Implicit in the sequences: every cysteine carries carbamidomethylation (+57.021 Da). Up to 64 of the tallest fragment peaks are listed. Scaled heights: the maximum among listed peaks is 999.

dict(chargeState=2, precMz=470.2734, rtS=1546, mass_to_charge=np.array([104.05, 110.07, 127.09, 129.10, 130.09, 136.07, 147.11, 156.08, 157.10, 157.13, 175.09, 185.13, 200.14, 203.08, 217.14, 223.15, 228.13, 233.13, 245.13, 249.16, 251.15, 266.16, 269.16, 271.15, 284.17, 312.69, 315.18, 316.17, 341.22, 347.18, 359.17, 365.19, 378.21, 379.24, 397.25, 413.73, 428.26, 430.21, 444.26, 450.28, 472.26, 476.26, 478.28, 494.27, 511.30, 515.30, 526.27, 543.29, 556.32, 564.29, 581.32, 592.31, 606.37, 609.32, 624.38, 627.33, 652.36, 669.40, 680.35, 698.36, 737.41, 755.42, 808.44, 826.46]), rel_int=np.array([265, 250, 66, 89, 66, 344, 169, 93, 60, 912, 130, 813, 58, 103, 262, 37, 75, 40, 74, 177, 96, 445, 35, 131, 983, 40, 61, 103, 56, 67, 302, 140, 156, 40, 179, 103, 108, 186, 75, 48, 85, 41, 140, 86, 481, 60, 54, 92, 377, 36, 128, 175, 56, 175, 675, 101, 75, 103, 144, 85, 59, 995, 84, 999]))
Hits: {"IAMINIHK": "very high"}
Mods: none
Molecular formula: C42H74N12O10S
Calculated monoisotopic mass: 938.5372 Da
Organism: Flavobacterium johnsoniae
What each peak is:
104.05  imm(M)
110.07  imm(H)
129.10  y1-H2O
130.09  y1-NH3
147.11  y1
157.13  a2
175.09  internal-AM-CO
185.13  b2
200.14  internal-IN-CO
203.08  internal-AM
217.14  internal-MI-CO
223.15  internal-IH-CO
228.13  internal-IN
245.13  internal-MI
251.15  internal-IH
266.16  y2-H2O
284.17  y2
312.69  y5^2
316.17  b3
341.22  internal-INI
359.17  internal-MIN
365.19  internal-NIH
378.21  y6^2
379.24  y3-H2O
397.25  y3
413.73  y7^2
430.21  internal-AMIN
472.26  internal-MINI
478.28  internal-INIH
494.27  y4-NH3
511.30  y4
515.30  a5
526.27  b5-NH3
543.29  b5
624.38  y5
755.42  y6
826.46  y7

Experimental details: This one is from Flavobacterium johnsoniae UW101. Proteins were proteolysed with trypsin. Source instrument: Orbitrap Fusion Lumos.